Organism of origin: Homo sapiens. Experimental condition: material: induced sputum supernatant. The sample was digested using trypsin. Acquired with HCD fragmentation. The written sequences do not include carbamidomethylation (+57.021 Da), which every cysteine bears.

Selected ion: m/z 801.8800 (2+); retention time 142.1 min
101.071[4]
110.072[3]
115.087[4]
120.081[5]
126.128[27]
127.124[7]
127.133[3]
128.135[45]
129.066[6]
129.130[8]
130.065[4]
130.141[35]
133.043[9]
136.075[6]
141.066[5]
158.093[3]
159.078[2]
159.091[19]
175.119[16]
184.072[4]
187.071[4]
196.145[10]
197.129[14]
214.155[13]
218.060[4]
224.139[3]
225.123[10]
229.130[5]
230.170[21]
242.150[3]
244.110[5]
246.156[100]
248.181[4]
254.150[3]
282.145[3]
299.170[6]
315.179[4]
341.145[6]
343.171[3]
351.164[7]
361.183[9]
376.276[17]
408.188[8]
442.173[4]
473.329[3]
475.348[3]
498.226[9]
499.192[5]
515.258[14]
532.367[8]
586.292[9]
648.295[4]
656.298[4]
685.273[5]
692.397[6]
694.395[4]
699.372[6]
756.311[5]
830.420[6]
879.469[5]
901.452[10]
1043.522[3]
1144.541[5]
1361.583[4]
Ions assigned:
175.119,y1 +R
246.156,y2 +A
361.183,y3 +N[Deamidated]
515.258,y5 +PG
586.292,y6 +A
699.372,y7 +L
830.420,y8 +M
901.452,y9 +A
1144.541,y11 +GW
1361.583,y13 +GC
242.150,b2 +QL
299.170,b3 +G
158.093,y1-NH3
229.130,y2-NH3
343.171,y3-H2O
498.226,y5-NH3
224.139,b2-H2O
225.123,b2-NH3
282.145,b3-NH3
442.173,b4-NH3
499.192,b5-NH3
685.273,b6-NH3
756.311,b7-NH3
101.071,a1
214.155,a2
159.078,internal-N[Deamidated]A-CO
187.071,internal-N[Deamidated]A
218.060,internal-GC
244.110,internal-GW
341.145,internal-APGN[Deamidated]
133.043,Imm-C(cam)
159.091,Imm-W
Peptide: QLGCGWAMLAPGN[Deamidated]AR (very high)
Modifications: deamidation on N13
Formula: C68H107N21O20S2
Calculated mass: 1601.7443 Da
Error: +0.7 ppm
Cleavages seen: 11 of 14
Neutral mass: 1601.745 Da